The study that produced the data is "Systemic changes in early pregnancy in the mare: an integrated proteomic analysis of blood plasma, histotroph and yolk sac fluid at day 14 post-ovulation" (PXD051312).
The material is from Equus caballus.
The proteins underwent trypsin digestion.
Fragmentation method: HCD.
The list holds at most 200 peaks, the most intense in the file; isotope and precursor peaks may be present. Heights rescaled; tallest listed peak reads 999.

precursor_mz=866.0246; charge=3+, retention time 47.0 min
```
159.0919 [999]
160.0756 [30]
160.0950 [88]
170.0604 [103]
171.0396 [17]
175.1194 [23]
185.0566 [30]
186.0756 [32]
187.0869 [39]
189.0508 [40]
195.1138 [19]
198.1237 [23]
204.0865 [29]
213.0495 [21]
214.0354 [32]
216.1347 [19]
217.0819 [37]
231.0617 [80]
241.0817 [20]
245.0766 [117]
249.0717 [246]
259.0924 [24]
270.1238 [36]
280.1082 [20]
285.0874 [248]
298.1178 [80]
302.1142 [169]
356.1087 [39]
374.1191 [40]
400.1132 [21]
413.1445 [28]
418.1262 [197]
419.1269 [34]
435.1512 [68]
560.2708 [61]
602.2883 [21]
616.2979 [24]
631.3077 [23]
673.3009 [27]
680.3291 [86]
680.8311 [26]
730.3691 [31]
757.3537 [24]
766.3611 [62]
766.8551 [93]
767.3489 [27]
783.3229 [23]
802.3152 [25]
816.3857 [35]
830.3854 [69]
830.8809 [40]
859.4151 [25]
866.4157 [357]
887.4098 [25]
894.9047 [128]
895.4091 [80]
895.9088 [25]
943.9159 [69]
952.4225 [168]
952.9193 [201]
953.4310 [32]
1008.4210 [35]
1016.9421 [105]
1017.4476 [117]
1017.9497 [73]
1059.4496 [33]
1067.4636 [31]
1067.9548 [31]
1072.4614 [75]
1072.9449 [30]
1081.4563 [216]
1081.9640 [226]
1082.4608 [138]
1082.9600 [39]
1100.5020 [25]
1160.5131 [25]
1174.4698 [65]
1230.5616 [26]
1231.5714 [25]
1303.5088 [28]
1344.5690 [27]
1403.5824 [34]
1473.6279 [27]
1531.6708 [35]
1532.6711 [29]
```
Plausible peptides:
* KSSEGAAVESREQGDGAEDEEWDD 99%
Modified residues: none; Calculated monoisotopic mass: 2595.0481 Da; Species: Equus caballus; Observed mass: 2595.052 Da
Marked peaks:
imm W	159.09
y2	249.07
b21++ 13C	1081.96
b21++	1081.46
b19++ 13C	952.92
internal WD	302.11
b19++	952.42
b21++ 13C2	1082.46
b18++	894.90
b20++ 13C	1017.45
internal ED	245.08
b20++	1016.94
imm W 13C	160.10
b13++	680.33
y2-H2O	231.06
b18++ 13C	895.41
b21-H2O++	1072.46
b20++ 13C2	1017.95
b17++	830.39
b19-NH3++	943.92
y3	435.15
b15++	766.36
b6	560.27
b17++ 13C	830.88
internal EDE	374.12
internal EDE-H2O	356.11
b21++ 13C3	1082.96
internal SE	217.08
b15	1531.67
b20-NH3++	1008.42
b8	730.37
b21-NH3++	1072.94
b15 13C	1532.67
b13++ 13C	680.83
b18++ 13C2	895.91
b9	859.42
b12++	616.30
internal EE	259.09
b15-H2O++	757.35
b2-H2O	198.12
b7	631.31
internal EE-H2O	241.08
b2	216.13